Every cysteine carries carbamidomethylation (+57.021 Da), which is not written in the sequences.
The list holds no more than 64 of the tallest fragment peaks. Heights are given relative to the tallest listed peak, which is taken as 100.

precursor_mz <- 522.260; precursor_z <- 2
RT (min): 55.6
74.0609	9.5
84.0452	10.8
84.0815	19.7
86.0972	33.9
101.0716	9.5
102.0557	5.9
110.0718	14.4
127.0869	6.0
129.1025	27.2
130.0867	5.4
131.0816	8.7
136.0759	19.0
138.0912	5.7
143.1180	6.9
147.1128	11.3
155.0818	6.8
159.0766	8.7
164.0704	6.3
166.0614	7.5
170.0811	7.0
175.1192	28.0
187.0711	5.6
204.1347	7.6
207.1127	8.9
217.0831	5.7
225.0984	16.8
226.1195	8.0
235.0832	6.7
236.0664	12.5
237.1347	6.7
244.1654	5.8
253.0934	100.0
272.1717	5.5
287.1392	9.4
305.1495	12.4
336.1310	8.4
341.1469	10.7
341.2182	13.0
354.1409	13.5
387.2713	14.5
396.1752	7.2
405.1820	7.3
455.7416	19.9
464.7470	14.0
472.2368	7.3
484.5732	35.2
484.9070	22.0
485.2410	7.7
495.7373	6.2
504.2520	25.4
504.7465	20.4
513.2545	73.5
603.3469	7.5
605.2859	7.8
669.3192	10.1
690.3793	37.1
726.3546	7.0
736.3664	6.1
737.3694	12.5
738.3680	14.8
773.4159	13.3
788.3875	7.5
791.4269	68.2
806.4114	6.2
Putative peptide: DHTSTDLVR [near certain]
PTMs: none
Molecular formula: C42H70N14O17
Theoretical neutral mass: 1042.5043 Da
Precursor neutral mass: 1042.505 Da
Stretches of unproven order: T5-D6, L7-V8
Fragment assignments: immonium T 74.06 | immonium L/I 86.10 | immonium H 110.07 | y1 175.12 | int TD 217.08 | a2 225.10 | b2-H2O 235.08 | b2 253.09 | b3-H2O 336.13 | b3 354.14 | y3 387.27 | y8-H2O²⁺ 455.74 | y8²⁺ 464.75 | precursor-H2O²⁺ 513.25 | y5 603.35 | y6 690.38 | y7-H2O 773.42 | y7 791.43

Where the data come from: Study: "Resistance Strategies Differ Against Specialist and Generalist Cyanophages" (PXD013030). Proteins were proteolysed with trypsin. Acquired on Q Exactive with HCD.